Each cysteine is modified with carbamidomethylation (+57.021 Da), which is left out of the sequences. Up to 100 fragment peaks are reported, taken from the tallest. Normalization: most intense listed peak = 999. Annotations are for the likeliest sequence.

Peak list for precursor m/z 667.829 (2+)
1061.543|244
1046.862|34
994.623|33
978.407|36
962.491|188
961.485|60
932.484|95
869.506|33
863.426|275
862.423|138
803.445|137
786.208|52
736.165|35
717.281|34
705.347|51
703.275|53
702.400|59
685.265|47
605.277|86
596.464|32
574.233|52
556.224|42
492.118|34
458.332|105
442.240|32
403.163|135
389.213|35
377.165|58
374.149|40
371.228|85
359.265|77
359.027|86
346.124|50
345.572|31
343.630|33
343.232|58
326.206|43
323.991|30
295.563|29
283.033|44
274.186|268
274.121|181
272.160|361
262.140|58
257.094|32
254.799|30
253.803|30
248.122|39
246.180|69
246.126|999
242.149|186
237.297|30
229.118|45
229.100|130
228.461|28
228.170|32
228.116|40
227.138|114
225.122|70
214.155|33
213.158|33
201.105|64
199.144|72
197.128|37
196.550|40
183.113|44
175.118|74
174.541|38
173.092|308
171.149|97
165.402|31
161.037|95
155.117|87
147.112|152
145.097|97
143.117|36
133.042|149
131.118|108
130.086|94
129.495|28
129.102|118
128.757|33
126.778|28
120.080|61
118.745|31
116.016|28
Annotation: 129.102 is y1-H2O+ | 130.086 is y1-NH3+ | 133.042 is a1+ | 147.112 is y1+ | 228.170 is y2-H2O+ | 246.126 is a2+ | 246.180 is y2+ | 274.121 is b2+ | 346.124 is TED internal | 359.265 is y3+ | 403.163 is b3+ | 458.332 is y4+ | 702.400 is y6+ | 803.445 is y7+ | 932.484 is y8+
Putative peptide: CLEETEDVIVK (0.99)
Mods: only the fixed ones | Molecular formula: C56H95N13O22S | Monoisotopic mass: 1333.6435 Da | Bonds covered: 8 of 10 | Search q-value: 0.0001 | Protein: 4-aminobutyrate aminotransferase, mitochondrial (ABAT, A0A671UYV3) | Location: 269-279 | Organism: Sparus aurata
Looks chimeric with: TAVVVGTVTDDVR (2+, m/z 666.36): 173.092 is b2+ | 175.118 is y1+ | 272.160 is b3+ | 274.186 is y2+ | 371.228 is b4+ | 389.213 is y3+ | 862.423 is y8+ | 961.485 is y9+

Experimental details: This one is from Sparus aurata. Recorded for this sample: material: liver; trial: hypoxia; time: 48 h. The sample was digested using trypsin. The peptides were measured on Q Exactive.